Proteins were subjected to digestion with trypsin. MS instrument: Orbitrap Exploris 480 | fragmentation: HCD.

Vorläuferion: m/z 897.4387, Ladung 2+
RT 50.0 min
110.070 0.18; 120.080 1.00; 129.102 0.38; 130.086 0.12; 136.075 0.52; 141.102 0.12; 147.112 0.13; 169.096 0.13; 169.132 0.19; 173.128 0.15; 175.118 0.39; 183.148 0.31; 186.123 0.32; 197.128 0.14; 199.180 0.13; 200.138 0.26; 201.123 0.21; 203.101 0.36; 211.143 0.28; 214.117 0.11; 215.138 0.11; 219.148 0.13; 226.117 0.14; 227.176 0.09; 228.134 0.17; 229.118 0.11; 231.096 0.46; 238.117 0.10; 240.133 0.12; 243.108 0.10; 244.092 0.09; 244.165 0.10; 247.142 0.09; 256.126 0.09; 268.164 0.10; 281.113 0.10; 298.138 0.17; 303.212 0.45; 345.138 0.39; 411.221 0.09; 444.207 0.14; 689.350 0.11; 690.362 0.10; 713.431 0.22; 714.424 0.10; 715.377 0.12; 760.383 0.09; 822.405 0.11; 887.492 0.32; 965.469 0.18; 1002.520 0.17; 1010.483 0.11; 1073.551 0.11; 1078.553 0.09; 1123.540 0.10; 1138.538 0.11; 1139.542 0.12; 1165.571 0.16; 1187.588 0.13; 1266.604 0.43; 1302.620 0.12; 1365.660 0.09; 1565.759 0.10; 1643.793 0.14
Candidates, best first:
1) DLSLVQQNFYYTFR, fairly confident, 90%
Mods: none | Chemical formula: C84H120N20O24 | Precursor error: -8.7 ppm | Intensity explained: 28% | Bond coverage: 6 of 13 | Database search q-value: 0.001 | Observed mass: 1792.863 Da
Annotated peaks: 120.080 imm. F, 136.075 imm. Y, 175.118 y1, 201.123 a2, 229.118 b2, 298.138 b3-H2O, 411.221 b4-H2O, 1010.483 y7, 1138.538 y8, 1139.542 y8+i, 1266.604 y9, 1365.660 y10, 1565.759 y12